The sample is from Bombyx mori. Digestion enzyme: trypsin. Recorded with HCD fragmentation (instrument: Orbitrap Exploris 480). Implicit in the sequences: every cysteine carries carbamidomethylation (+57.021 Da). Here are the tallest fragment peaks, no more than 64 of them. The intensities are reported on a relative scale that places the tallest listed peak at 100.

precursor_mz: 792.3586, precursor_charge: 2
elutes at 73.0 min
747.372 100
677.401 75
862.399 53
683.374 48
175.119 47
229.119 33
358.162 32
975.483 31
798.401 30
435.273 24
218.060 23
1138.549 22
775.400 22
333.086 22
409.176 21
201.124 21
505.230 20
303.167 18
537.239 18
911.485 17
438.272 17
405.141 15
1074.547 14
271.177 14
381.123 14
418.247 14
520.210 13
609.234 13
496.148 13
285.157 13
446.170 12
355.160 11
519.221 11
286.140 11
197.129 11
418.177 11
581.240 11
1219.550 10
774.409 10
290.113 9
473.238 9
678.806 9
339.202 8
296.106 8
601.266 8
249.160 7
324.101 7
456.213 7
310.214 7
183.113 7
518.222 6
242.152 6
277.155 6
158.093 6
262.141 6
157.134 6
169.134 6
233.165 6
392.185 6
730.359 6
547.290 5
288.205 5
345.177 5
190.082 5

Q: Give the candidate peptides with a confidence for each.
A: LDGCYIDPIQM(ox)DK
Confidence: 99%

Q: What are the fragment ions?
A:
mz,ion
201.124,a2
229.119,b2
262.141,y2
286.140,b3
333.086,int DGC
339.202,int PIQ
345.177,y3-CH4SO
381.123,int GCY
392.185,int YID
409.176,y3
418.177,a4
446.170,b4
473.238,y4-CH4SO
496.148,int DGCY
519.221,y4-H2O
520.210,y4-NH3
537.239,y4
581.240,a5
601.266,int PIQM(ox)D
609.234,b5
683.374,y6-CH4SO
747.372,y6
798.401,y7-CH4SO
862.399,y7
911.485,y8-CH4SO
975.483,y8
1074.547,y9-CH4SO
1138.549,y9

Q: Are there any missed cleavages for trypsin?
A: There are none.